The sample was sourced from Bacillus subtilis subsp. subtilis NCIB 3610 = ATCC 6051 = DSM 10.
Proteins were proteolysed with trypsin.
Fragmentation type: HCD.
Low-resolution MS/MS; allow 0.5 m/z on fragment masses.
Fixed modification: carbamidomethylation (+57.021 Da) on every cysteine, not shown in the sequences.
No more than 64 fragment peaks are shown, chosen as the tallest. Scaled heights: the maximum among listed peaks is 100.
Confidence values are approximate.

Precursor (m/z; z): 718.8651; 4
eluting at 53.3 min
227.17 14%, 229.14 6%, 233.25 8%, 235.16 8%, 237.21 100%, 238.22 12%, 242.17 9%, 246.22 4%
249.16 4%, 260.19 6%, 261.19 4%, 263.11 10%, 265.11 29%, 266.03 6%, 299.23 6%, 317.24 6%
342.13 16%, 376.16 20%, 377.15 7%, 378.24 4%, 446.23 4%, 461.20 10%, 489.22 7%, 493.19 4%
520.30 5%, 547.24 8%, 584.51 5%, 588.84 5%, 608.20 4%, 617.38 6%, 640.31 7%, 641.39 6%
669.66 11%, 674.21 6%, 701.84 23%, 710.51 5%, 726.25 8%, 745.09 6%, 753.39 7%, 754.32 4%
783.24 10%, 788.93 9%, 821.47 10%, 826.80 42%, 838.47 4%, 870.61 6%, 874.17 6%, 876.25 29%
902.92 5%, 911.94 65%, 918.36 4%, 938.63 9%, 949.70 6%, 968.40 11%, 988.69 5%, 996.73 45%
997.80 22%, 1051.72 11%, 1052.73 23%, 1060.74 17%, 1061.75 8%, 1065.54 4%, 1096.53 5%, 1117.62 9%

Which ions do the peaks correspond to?
246.22 → y2 +VK
317.24 → y3 +A
669.66 → y12++
726.25 → y13++ +L
783.24 → y14++ +N
826.80 → y15++ +S
876.25 → y16++ +V
911.94 → y17++ +A
968.40 → y18++ +I
996.73 → y19++ +G
1060.74 → y20++ +Q
265.11 → b2 +TY
753.39 → b6
938.63 → b8 +QG
1051.72 → b9 +I
237.21 → a2
754.32 → b6 isotope

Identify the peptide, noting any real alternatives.
TYLDFIQGIAVSNLGHCHEAVTEAVK (almost certain)

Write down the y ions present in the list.
y2, y3, y12, y13, y14, y15, y16, y17, y18, y19 and y20.